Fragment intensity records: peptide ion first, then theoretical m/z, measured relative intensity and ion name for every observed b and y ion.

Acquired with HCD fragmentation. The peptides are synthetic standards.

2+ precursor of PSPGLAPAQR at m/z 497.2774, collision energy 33
175.119 9 y1
185.092 19 b2
303.178 2 y2
339.166 3 b4
405.235 100 y8++
448.751 9 y9++
471.267 53 y4
523.287 3 b6
542.305 33 y5
655.389 13 y6
712.410 33 y7
809.463 49 y8
896.495 11 y9

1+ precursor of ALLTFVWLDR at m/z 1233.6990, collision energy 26
175.119 100 y1
290.146 3 y2
399.260 3 b4
403.230 3 y3
546.329 5 b5
645.397 15 b6
688.378 3 y5
831.476 18 b7
944.560 7 b8
1059.587 10 b9

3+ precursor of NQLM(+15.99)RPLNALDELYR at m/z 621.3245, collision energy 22
175.119 1 y1
243.109 30 b2
330.168 1 b5++
338.182 2 y2
348.172 1 y5++
356.193 8 b3
404.714 2 y6++
435.237 3 b7++
440.232 1 y7++
451.266 2 y3
492.258 4 b8++
497.254 2 y8++
503.228 2 b4
527.777 14 b9++
580.309 6 y4
584.319 6 b10++
602.322 2 y10++
641.832 3 b11++
659.329 2 b5
680.373 11 y11++
695.336 21 y5
706.354 2 b12++
753.890 34 y12++
762.896 1 b13++
808.420 9 y6
810.432 100 y13++
869.466 1 b7
874.462 1 y14++
879.457 32 y7
993.500 4 y8
1054.546 1 b9
1203.637 1 y10

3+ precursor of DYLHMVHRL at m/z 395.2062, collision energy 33
132.102 4 y1
213.135 4 y3++
279.098 5 b2
288.203 11 y2
328.189 1 y5++
396.719 59 y6++
425.262 32 y3
453.261 9 y7++
524.330 49 y4
529.241 2 b4
655.371 100 y5
792.430 11 y6
905.514 1 y7

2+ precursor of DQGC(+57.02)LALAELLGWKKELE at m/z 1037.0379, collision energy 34
148.060 10 y1
244.093 100 b2
261.145 8 y2
301.114 68 b3
390.187 2 y3
461.145 61 b4
518.282 70 y4
574.229 26 b5
645.266 54 b6
646.377 84 y5
750.427 3 y13++
758.350 21 b7
806.969 5 y14++
829.387 12 b8
832.456 22 y6
842.448 3 b15++
886.984 3 y15++
889.478 66 y7
906.969 8 b16++
915.495 9 y16++
958.430 14 b9
963.511 3 b17++
979.524 6 y17++
1002.562 30 y8
1071.514 7 b10
1115.646 22 y9
1184.598 3 b11
1241.620 2 b12
1244.688 19 y10
1315.726 31 y11
1428.810 8 y12
1499.847 4 y13